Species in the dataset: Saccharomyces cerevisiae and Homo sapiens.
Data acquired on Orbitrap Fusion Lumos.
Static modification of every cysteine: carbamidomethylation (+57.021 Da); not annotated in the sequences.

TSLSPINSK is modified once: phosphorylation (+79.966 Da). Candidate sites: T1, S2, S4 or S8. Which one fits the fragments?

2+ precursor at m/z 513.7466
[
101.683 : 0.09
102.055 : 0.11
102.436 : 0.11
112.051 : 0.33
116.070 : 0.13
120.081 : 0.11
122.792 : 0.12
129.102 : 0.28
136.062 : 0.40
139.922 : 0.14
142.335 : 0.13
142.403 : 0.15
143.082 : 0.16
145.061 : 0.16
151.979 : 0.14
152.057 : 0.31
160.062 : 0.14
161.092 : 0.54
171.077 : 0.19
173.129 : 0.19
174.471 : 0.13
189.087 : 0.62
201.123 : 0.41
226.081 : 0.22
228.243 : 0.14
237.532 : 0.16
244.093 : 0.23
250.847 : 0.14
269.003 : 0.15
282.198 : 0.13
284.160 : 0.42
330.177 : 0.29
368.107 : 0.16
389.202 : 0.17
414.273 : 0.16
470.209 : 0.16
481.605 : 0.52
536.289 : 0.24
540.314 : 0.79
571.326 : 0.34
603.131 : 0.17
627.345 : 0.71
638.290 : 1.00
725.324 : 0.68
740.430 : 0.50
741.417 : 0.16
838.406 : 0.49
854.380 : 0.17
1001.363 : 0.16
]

It is S8, and not S4, that fits b(4) at 389.202 and y(5) at 638.290. Modification at S8 explains b(2) at 189.087, y(5) at 638.290 and y(6) at 725.324; modification at S2 does not. Ion(s) b(2) at 189.087, y(5) at 638.290 and y(6) at 725.324: match for S8, no match for T1. Localized to S8: TSLSPINS[+79.9663]K.

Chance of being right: 0.99
What each peak is: y(1)-H2O = 129.10, a(2) = 161.09, b(2)-H2O = 171.08, SL-CO internal = 173.13, b(2) = 189.09, SL internal = 201.12, b(3)-H2O = 284.16, y(3)-H3PO4 = 330.18, b(4) = 389.20, y(5)-H3PO4 = 540.31, y(6)-H3PO4 = 627.35, y(5) = 638.29, y(6) = 725.32, y(7)-H3PO4 = 740.43, y(7) = 838.41